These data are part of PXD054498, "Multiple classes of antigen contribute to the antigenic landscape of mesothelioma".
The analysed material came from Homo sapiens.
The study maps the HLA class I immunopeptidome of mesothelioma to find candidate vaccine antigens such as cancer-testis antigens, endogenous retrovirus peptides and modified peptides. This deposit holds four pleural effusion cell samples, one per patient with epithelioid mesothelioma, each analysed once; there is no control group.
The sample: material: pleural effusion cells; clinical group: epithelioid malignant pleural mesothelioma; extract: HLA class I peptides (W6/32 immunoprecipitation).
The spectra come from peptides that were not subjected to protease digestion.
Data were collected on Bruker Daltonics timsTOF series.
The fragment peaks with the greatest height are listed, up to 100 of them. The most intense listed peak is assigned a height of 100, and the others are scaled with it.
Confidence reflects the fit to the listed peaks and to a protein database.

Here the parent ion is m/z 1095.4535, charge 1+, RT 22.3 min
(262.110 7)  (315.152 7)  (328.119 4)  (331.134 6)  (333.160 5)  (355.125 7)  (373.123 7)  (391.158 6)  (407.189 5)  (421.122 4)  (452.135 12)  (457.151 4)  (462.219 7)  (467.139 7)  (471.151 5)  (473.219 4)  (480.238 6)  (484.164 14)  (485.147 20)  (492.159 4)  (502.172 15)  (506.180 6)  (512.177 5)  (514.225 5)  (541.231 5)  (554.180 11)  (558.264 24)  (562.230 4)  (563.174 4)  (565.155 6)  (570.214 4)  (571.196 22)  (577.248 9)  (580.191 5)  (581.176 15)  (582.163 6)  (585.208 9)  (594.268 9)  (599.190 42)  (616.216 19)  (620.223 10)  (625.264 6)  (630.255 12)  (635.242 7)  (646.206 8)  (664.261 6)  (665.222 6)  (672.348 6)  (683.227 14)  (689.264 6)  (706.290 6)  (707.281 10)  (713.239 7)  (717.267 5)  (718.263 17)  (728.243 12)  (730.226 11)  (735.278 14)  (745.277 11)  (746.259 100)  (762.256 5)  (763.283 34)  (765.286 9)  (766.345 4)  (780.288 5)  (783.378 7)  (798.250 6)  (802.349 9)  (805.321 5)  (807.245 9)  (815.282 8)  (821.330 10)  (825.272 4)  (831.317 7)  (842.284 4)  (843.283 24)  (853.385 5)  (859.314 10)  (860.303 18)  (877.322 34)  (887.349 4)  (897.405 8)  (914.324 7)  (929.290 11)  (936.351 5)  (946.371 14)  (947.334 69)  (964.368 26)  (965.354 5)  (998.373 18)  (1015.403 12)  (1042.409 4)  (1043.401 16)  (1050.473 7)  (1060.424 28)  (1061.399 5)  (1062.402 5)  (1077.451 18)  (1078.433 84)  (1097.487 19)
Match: QEDENFNSL
ID confidence: 99%
Close rivals: none
PTMs: none | Theoretical neutral mass: 1094.4516 Da | Precursor error: -4.9 ppm | Bonds covered: 6 of 8 | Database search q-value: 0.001 | Protein's organism: Homo sapiens
Explained peaks:
746.259,b6-NH3
1078.433,p-NH3
947.334,b8-NH3
599.190,b5-NH3
763.283,b6
877.322,b7
964.368,b8
485.147,b4-NH3
616.216,b5
860.303,b7-NH3
1077.451,p-H2O
502.172,b4
484.164,b4-H2O
735.278,a6
745.277,b6-H2O
821.330,y7-NH3
859.314,b7-H2O
577.248,y5-NH3
594.268,y5
462.219,y4-H2O
373.123,b3
391.158,int(ENF)
506.180,int(DENF)
480.238,y4
706.290,y6-NH3
936.351,a8